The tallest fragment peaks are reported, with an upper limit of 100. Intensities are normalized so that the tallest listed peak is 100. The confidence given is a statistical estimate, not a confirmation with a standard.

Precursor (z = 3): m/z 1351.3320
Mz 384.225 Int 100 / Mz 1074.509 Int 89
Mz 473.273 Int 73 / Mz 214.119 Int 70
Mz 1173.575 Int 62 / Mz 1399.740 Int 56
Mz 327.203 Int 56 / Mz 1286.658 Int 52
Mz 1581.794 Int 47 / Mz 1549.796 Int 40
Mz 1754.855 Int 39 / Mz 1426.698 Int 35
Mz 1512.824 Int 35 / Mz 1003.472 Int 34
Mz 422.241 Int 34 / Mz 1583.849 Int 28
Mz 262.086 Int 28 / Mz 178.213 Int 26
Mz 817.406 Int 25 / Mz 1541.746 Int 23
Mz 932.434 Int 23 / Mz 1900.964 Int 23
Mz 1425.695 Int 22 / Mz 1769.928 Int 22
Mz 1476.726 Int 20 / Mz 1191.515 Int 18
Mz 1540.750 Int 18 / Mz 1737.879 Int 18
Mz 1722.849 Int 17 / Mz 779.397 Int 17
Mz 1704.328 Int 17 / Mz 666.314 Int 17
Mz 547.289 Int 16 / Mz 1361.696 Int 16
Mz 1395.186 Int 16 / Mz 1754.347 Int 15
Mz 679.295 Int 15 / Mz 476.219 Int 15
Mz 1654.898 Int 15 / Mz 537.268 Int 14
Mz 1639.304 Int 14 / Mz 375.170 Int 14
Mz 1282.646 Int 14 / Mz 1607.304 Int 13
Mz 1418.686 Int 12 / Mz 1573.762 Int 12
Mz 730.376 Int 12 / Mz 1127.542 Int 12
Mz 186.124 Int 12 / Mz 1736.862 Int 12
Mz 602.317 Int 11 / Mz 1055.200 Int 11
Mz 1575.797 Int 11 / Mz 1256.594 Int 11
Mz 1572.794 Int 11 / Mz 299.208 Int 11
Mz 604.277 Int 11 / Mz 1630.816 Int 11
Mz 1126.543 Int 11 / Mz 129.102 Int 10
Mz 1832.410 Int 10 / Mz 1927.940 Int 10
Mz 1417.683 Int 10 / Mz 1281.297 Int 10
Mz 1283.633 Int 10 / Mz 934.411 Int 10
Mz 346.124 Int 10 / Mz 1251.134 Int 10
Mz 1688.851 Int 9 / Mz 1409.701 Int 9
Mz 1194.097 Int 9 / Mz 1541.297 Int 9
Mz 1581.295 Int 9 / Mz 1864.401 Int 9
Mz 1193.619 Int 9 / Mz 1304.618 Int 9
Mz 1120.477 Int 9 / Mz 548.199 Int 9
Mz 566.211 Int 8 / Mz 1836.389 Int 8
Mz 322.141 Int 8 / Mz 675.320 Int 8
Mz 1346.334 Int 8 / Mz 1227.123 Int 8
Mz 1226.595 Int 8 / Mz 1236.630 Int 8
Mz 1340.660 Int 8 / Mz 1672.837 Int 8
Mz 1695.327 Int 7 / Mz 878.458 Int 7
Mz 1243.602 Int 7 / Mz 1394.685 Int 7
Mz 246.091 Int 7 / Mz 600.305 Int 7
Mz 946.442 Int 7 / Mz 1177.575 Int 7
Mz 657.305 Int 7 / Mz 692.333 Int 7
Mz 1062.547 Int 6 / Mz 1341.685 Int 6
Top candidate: unassigned
Measured neutral mass: 4050.974 Da

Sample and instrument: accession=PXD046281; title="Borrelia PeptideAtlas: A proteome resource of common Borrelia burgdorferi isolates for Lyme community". Taxonomy: Borreliella burgdorferi. Sample conditions: run type: fraction series; strain: B31-5A4; extract: total proteome, high pH reversed-phase fractionation; fraction: fraction 3.